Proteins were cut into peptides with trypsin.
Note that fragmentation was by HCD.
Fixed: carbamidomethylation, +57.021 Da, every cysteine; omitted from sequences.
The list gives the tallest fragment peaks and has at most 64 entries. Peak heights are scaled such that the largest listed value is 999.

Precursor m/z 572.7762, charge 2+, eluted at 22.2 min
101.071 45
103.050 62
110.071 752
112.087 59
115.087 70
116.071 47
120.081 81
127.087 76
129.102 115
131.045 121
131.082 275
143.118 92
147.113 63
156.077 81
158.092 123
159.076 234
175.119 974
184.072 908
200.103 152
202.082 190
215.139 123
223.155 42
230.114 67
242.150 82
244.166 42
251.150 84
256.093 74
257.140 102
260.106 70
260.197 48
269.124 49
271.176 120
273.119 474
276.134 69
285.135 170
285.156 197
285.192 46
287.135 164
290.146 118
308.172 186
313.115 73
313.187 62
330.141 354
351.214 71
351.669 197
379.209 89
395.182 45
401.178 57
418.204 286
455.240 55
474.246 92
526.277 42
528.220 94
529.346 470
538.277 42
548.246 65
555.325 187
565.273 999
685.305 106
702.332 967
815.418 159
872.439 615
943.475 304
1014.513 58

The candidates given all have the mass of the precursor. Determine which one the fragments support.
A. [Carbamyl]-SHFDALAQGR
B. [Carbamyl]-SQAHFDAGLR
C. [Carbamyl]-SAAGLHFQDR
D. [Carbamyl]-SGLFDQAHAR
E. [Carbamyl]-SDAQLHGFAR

Best fit: C

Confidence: 0.99
Peak labels: y4 (565.273), y1 (175.119), y5 (702.332), b2-H2O (184.072), Imm-H (110.071), y7 (872.439), b3 (273.119), b4 (330.141), y8 (943.475), y3 (418.204), y5^2+ (351.669), b2 (202.082), internal-GLH (308.172), internal-HF (285.135), y6 (815.418), internal-AAG (200.103), y1-NH3 (158.092), b1 (131.045), y2 (290.146), y5-NH3 (685.305), internal-HF-CO (257.140), internal-HFQD (528.220), internal-AGLH (379.209), internal-LH (251.150), internal-AGL (242.150), Imm-F (120.081), internal-FQ (276.134), y4-NH3 (548.246), internal-AAGL (313.187), a1 (103.050), Imm-R-NH3 (112.087), y9 (1014.513), y3-NH3 (401.178), internal-GLHF (455.240), Imm-Q (101.071), internal-LHFQ (526.277), internal-LH-CO (223.155)